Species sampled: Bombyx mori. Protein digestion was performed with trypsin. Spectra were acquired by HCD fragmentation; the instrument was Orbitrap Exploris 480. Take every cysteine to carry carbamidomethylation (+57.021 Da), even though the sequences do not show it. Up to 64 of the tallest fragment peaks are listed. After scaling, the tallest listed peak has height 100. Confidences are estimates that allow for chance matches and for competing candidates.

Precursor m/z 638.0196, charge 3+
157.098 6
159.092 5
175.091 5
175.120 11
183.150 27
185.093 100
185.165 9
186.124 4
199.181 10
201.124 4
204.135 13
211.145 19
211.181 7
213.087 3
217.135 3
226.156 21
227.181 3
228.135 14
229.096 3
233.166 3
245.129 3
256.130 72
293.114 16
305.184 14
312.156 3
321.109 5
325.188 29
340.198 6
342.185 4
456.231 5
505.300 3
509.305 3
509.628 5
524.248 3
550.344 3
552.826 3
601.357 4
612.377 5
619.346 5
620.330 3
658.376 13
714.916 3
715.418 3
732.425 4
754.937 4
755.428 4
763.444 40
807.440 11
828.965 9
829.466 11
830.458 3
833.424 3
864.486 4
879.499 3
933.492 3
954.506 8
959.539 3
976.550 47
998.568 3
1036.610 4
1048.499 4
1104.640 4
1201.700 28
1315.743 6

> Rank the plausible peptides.
[Acetyl]-AAAMPINPKPFLNSLTGK, 0.99

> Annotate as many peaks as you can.
a2 = 157.098, internal PI-CO = 183.150, b2 = 185.093, y2-H2O = 186.124, y4-NH3²⁺ = 201.124, y2 = 204.135, internal PI = 211.145, internal PF-CO = 217.135, internal PK = 226.156, a3 = 228.135, internal PF = 245.129, b3 = 256.130, y3 = 305.184, internal PIN = 325.188, internal NPK = 340.198, internal MPI = 342.185, internal MPIN = 456.231, y5 = 505.300, y10²⁺ = 552.826, y11²⁺ = 601.357, y6 = 619.346, y12²⁺ = 658.376, y13²⁺ = 714.916, y13²⁺+i = 715.418, y7 = 732.425, y14-NH3²⁺ = 754.937, y14²⁺ = 763.444, y15²⁺ = 828.965, y15²⁺+i = 829.466, y16²⁺ = 864.486, y8 = 879.499, y9 = 976.550, y10 = 1104.640, y11 = 1201.700, y12 = 1315.743

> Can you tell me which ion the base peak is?
For m/z 185.093, the assignment is b2: the first 2 residues (AA), charge 1+.

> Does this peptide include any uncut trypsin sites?
There are none.

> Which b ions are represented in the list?
b2 and b3.

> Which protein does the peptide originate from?
Sm protein F (100101178, Q1HPQ7), residues 2 to 19.